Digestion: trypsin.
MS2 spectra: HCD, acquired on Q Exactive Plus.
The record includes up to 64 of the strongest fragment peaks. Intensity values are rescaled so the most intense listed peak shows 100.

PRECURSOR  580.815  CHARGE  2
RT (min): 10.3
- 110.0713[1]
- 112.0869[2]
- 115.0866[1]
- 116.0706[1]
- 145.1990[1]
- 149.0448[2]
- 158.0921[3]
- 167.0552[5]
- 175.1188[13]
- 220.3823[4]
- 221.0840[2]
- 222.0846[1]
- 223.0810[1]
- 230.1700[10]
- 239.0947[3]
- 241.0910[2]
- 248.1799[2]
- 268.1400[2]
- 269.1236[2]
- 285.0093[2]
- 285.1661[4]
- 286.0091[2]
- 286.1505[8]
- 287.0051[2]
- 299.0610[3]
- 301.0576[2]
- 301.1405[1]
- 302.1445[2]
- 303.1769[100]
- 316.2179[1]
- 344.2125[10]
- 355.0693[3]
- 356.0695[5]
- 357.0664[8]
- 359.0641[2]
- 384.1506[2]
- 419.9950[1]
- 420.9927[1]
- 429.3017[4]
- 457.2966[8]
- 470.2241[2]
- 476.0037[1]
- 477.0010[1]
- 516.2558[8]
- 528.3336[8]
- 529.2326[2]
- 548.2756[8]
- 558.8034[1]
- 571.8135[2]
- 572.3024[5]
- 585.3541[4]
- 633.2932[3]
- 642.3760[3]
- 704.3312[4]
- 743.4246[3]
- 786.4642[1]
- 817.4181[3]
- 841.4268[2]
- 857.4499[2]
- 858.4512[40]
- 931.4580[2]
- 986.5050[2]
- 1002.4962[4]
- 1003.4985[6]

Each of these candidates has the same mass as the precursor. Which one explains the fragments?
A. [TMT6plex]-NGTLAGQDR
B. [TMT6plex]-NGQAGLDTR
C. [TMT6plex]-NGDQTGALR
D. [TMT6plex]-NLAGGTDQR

It's D: [TMT6plex]-NLAGGTDQR. Ion matches (b and y): 5 for A, 4 for B, 5 for C and 13 for D.

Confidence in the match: confident
Peak identities: 112.0869 (imm(R-NH3)), 158.0921 (y1-NH3+), 175.1188 (y1+), 230.1700 (intact tag), 285.1661 (y2-H2O+), 286.1505 (y2-NH3+), 303.1769 (y2+), 316.2179 (a1+), 344.2125 (b1+), 429.3017 (a2+), 457.2966 (b2+), 528.3336 (b3+), 571.8135 (precursor-H2O++), 572.3024 (precursor-NH3++), 585.3541 (b4+), 633.2932 (y6+), 642.3760 (b5+), 704.3312 (y7+), 743.4246 (b6+), 817.4181 (y8+), 841.4268 (b7-NH3+), 858.4512 (b7+), 986.5050 (b8+)